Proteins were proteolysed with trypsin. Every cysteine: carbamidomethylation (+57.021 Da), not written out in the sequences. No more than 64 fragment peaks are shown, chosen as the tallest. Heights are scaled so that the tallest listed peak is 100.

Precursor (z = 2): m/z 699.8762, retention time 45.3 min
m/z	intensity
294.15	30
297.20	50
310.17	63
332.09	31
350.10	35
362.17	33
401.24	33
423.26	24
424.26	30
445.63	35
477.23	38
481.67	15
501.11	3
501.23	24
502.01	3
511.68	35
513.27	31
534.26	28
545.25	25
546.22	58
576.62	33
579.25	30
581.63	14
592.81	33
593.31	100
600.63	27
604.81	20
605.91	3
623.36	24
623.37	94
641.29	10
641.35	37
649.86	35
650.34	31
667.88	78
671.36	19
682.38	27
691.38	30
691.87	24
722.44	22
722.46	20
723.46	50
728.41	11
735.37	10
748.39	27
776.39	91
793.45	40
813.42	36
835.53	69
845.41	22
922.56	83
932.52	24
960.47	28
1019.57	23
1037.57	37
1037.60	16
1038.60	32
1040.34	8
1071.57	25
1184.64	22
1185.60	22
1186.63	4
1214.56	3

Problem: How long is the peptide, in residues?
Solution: A total of 12 residues.

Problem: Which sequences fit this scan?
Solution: TLM[+15.9949]DSLVSLIYK
ID confidence: confident, 99%

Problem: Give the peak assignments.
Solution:
310.17: y2
332.09: internal M[+15.9949]DS-H2O
350.10: internal M[+15.9949]DS
362.17: b3
423.26: y3
546.22: b5-H2O
592.81: y10²⁺
623.37: y5
667.88: prec-CH4SO²⁺
722.44: y6
748.39: a7
776.39: b7
835.53: y7
845.41: b8-H2O
922.56: y8
1019.57: y9-H2O
1037.60: y9
1071.57: b10-H2O
1184.64: y10

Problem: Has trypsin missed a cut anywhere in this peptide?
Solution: No missed cleavages.

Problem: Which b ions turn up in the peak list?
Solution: b3 and b7.